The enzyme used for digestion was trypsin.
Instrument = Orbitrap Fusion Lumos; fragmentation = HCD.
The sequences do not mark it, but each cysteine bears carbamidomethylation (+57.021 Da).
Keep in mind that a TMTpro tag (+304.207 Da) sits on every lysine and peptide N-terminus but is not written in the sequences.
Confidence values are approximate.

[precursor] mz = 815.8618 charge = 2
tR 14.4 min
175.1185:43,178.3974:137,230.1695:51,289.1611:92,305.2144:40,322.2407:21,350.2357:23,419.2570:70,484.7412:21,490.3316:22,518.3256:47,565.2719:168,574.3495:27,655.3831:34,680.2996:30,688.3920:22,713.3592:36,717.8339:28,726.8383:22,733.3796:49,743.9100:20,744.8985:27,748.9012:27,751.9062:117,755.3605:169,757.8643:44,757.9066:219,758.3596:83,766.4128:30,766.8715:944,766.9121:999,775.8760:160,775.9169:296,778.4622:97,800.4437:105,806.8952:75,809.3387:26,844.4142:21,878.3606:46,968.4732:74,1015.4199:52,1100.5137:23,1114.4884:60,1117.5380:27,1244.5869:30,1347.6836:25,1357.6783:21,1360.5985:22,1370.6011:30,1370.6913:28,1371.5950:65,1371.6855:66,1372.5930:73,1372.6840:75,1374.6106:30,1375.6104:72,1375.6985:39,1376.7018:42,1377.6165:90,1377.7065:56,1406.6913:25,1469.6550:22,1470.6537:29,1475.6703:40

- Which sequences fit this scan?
  NVHS(+79.97)EDFENR
Assignment confidence: 99%

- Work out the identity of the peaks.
  766.8715 [prec-H3PO4²⁺]; 565.2719 [y4]; 289.1611 [y2]; 968.4732 [b6-H3PO4]; 419.2570 [b1]; 1114.4884 [y9-H3PO4]; 1015.4199 [y8-H3PO4]; 518.3256 [b2]; 878.3606 [y7-H3PO4]; 175.1185 [y1]; 305.2144 [intact tag]; 655.3831 [b3]; 1244.5869 [b8-H3PO4]; 680.2996 [y5]; 809.3387 [y6]; 490.3316 [a2]; 484.7412 [b6-H3PO4²⁺]

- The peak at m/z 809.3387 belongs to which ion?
  You are looking at y6 at m/z 809.3387, which corresponds to the last 6 residues (EDFENR), charge 1+.

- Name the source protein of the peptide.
  Activity-dependent neuroprotector homeobox protein (ADNP, Q9H2P0), residues 95 to 104.